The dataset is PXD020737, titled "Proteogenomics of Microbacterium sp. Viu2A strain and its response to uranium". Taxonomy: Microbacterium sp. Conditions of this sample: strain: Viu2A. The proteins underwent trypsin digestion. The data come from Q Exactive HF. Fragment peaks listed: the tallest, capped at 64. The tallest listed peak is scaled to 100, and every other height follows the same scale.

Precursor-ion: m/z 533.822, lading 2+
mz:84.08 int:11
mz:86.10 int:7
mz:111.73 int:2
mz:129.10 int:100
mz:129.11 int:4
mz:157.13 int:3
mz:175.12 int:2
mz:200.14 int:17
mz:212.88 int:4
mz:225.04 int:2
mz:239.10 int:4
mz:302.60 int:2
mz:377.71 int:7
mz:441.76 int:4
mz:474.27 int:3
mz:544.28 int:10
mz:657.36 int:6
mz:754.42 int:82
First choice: LAKPLGTNPR
Estimated confidence: 0.99
Competing matches: n/a
Elemental formula: C47H83N15O13; Source protein: Arginine--tRNA ligase (argS, A0AAJ5SH36); Residues: 55-64; Neutral mass: 1065.629 Da
Peaks accounted for: K-NH3 immonium (84.08); L/I immonium (86.10); R immonium (129.11); a2 (157.13); y1 (175.12); internal-AK (200.14); y7(2+) (377.71); y8(2+) (441.76); y5 (544.28); y6 (657.36); y7 (754.42)